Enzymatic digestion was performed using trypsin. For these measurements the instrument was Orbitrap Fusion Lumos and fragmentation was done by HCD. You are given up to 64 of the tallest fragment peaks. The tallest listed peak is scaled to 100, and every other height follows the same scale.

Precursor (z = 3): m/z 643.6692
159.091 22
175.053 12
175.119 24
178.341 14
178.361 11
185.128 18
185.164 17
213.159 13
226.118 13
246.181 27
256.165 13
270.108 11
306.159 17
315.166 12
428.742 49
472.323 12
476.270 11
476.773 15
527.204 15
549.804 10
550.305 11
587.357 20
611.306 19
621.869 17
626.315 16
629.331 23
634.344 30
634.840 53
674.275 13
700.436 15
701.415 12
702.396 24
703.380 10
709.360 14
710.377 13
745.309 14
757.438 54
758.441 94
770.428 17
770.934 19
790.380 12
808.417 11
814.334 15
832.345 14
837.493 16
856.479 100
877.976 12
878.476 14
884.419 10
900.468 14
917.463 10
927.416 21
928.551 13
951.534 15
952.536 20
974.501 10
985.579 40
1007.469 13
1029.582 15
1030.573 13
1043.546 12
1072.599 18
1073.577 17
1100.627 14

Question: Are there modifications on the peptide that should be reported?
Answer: Yes, carbamylation on the N-terminus.

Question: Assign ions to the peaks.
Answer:
b1 175.053
y2 246.181
internal-PGD 270.108
y8 2+ 428.742
b4 527.204
internal-PGDVLE 611.306
b5 674.275
y6 702.396
b6 745.309
y14 2+ 770.428
y14 2+ isotope 770.934
b7-H2O 814.334
b7 832.345
y8 856.479
y16 2+ 877.976
y16 2+ isotope 878.476
b8-H2O 927.416

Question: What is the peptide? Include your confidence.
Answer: (carb)-MSQHFASLKPGDVLEVK (high, 90%)

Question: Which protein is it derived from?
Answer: NADH-cytochrome b5 reductase-like protein (CBR2, P83291), residues 159 to 175.

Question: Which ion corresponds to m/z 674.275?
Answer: Assignment for m/z 674.275: b5, i.e. the first 5 residues (MSQHF), charge 1+.